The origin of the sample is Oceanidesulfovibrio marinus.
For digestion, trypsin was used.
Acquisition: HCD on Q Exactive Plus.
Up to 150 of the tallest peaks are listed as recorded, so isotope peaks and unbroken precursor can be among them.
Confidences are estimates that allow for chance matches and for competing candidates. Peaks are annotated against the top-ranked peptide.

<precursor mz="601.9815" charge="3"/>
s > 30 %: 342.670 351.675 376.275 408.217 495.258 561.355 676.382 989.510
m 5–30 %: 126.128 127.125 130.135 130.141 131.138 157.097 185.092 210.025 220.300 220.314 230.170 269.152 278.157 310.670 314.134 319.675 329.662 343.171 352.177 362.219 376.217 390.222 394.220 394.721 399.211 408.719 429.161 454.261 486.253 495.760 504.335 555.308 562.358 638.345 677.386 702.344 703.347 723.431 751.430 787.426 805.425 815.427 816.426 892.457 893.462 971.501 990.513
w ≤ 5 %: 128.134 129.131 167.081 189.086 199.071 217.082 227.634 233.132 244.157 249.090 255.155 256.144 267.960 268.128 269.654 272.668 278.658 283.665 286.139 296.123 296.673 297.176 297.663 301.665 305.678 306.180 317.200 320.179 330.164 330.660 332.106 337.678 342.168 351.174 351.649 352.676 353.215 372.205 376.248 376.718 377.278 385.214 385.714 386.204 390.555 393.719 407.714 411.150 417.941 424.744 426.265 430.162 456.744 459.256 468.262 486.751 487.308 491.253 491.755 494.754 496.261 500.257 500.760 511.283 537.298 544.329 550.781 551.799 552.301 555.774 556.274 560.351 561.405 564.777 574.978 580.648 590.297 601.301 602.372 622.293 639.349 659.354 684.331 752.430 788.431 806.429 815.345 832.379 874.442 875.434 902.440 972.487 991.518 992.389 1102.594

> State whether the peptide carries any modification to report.
Yes, it is modified: a TMT 6/10/11-plex tag on the N-terminus, oxidation on M4 and a TMT 6/10/11-plex tag on K12.

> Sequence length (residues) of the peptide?
Number of residues: 12.

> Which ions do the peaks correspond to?
126.13  reporter ion
127.13  reporter ion
128.13  reporter ion
129.13  reporter ion
130.14  reporter ion
130.14  reporter ion
131.14  reporter ion
157.10  internal-PS-28
167.08  internal-PS-18
185.09  internal-PS
189.09  internal-SE-28
199.07  internal-SE-18
217.08  internal-SE
227.63  b2^2
230.17  tag ion
244.16  y2-17^2
249.09  internal-TM(+15.99)
269.15  b3-18^2
269.65  b3-18^2 M+1
272.67  y3-17^2
278.16  b3^2
278.66  b3^2 M+1
296.12  internal-PSE-18
314.13  internal-PSE
317.20  b1
332.11  internal-SED
342.67  b4-18^2
343.17  b4-18^2 M+1
351.68  b4^2
352.18  b4^2 M+1
352.68  b4^2 M+2
376.28  y1
377.28  y1 M+1
399.21  b5-18^2
408.22  b5^2
408.72  b5^2 M+1
426.27  a2
429.16  internal-PSED
430.16  internal-PSED M+1
454.26  b2
456.74  b6^2
486.25  y7-18^2
486.75  y7-18^2 M+1
487.31  y2-17
491.25  b7-18^2
491.76  b7-18^2 M+1
495.26  y7^2
495.76  y7^2 M+1
496.26  y7^2 M+2
500.26  b7^2
500.76  b7^2 M+1
504.34  y2
537.30  b3-18
544.33  y3-17
551.80  y8^2
552.30  y8^2 M+1
555.31  b3
555.77  b8-18^2
556.27  b8-18^2 M+1
561.36  y3
562.36  y3 M+1
564.78  b8^2
580.65  precursor-64^3
622.29  b9^2
638.35  b4-64
639.35  b4-64 M+1
659.35  y4-17
676.38  y4
677.39  y4 M+1
684.33  b4-18
702.34  b4
703.35  b4 M+1
751.43  b5-64
752.43  b5-64 M+1
805.43  y5
806.43  y5 M+1
815.43  b5
816.43  b5 M+1
874.44  y6-18
875.43  y6-17
892.46  y6
893.46  y6 M+1
971.50  y7-18
972.49  y7-17
989.51  y7
990.51  y7 M+1
991.52  y7 M+2
1102.59  y8

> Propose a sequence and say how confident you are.
  (+229.16)-SHTM(+15.99)LPSEDGQK(+229.16) [near certain]

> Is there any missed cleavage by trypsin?
No missed cleavages.

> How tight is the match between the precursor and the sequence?
m/z (calc) = 601.9819; error = -0.6 ppm.

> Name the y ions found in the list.
y1, y2, y3, y4, y5, y6, y7 and y8.